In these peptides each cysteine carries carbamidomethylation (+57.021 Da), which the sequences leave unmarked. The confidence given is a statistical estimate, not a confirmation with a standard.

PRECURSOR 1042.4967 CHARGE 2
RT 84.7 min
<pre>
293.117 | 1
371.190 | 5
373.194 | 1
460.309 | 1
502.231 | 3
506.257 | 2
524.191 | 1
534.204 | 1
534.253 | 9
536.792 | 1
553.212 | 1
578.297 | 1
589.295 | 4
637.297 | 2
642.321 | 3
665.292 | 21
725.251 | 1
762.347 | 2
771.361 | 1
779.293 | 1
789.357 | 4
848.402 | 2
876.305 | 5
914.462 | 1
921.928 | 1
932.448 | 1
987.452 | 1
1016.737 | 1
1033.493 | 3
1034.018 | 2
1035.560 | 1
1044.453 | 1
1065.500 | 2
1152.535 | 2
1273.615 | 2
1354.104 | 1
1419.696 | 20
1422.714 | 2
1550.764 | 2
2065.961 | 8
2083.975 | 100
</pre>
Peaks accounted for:
- 371.19: b3
- 506.26: a4
- 534.25: b4
- 637.30: a5
- 642.32: y5
- 665.29: b5
- 762.35: b6
- 789.36: y6
- 848.40: y14-H2O++
- 921.93: y15++
- 932.45: b8
- 1033.49: prec-H2O++
- 1065.50: y8
- 1152.54: y9
- 1419.70: y12
- 2083.98: prec
Best candidate: IQEYMPGISYIM(+15.99)GFYQK
Reliability: 99%
Next best: none in contention
Chemical formula: C97H142N20O27S2
Monoisotopic mass: 2082.9795 Da
Precursor mass error: -0.3 ppm
Share of listed intensity explained: 80%
Bonds covered: 9 of 16
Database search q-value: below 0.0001

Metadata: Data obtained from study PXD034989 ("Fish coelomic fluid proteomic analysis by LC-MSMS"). Digestion was done with trypsin. MS instrument: timsTOF Pro.